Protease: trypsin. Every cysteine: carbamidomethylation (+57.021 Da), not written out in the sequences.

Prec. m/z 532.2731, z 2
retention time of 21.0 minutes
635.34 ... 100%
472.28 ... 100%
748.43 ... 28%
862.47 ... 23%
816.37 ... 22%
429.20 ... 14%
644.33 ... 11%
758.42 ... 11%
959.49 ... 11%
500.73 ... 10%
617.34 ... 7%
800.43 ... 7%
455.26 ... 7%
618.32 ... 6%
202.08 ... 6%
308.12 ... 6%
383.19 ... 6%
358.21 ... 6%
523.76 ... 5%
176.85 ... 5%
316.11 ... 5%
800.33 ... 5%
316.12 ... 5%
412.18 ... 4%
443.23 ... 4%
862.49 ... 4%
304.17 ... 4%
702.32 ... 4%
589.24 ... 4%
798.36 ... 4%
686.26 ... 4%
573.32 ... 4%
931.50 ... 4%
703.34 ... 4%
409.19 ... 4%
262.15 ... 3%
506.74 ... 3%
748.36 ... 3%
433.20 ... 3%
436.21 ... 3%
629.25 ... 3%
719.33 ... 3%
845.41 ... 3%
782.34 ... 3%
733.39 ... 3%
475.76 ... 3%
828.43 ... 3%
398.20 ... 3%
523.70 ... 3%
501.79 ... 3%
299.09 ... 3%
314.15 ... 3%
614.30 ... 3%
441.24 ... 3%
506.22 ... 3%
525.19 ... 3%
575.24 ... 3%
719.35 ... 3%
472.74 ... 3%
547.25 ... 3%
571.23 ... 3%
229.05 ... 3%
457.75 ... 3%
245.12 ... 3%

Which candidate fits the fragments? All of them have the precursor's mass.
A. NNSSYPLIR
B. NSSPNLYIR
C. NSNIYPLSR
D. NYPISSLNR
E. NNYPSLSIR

Option C.

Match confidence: near certain, 99%
Fragment annotation: 202.08 (b2); 245.12 (y2-NH3); 262.15 (y2); 299.09 (b3-NH3); 316.12 (b3); 358.21 (y3-NH3); 412.18 (b4-NH3); 429.20 (b4); 455.26 (y4-NH3); 472.28 (y4); 523.76 (precursor-NH3²⁺); 575.24 (b5-NH3); 617.34 (y5-H2O); 618.32 (y5-NH3); 635.34 (y5); 748.43 (y6); 862.47 (y7); 931.50 (y8-H2O)